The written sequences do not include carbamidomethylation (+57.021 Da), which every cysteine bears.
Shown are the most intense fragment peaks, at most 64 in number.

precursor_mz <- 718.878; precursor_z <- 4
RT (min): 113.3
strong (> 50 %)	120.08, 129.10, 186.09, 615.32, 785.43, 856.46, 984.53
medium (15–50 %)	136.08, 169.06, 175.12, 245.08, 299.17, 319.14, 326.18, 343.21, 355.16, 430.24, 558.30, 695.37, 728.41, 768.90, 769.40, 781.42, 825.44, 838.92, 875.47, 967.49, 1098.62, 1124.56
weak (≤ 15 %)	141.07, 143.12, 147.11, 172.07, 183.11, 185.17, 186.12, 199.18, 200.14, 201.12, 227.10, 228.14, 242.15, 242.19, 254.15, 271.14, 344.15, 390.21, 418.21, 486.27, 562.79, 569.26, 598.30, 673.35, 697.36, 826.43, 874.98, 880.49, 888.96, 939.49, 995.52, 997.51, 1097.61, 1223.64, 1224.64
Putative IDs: unassigned
Neutral mass: 2871.483 Da

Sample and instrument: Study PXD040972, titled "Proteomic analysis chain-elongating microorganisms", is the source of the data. Enzyme used for proteolysis: trypsin. Measured on Q Exactive (HCD).